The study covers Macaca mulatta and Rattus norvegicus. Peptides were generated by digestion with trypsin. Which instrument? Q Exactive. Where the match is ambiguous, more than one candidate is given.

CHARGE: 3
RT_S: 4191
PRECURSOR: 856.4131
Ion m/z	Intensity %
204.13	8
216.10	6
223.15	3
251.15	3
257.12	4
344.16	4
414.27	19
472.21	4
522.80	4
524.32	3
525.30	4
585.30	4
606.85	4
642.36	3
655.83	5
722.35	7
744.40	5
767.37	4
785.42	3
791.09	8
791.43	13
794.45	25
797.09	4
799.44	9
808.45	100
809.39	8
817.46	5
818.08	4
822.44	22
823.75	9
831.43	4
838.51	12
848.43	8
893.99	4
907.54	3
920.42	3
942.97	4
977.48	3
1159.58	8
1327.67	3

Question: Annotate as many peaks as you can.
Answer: 204.13 -> y(2)+; 414.27 -> y(4)+; 838.51 -> y(8)+; 655.83 -> y(12)++; 216.10 -> b(2)+; 344.16 -> b(3)+; 472.21 -> b(4)+; 585.30 -> b(5)+; 722.35 -> b(6)+; 809.39 -> b(7)+; 977.48 -> b(9)+; 525.30 -> y(5)-NH3+; 907.54 -> y(9)-H3PO4+; 522.80 -> y(10)-H3PO4++; 606.85 -> y(12)-H3PO4++; 942.97 -> y(18)-H3PO4++; 1159.58 -> b(11)-H3PO4+; 1327.67 -> b(13)-H3PO4+; 823.75 -> p-H3PO4+++

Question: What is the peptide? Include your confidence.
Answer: SQQQLHSPALS(+79.97)PAHS(+79.97)PAKQPLGK
Confidence: confident, 98%

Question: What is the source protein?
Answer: Protein bassoon (Bsn, O88778, Rattus norvegicus), residues 235 to 257 (shared; other genes: 2).

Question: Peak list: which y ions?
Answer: y2, y4, y8 and y12.

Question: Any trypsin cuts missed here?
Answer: 1 found, after K18.

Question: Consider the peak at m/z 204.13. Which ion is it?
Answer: For m/z 204.13, the assignment is y(2)+: the last 2 residues (GK), charge 1+.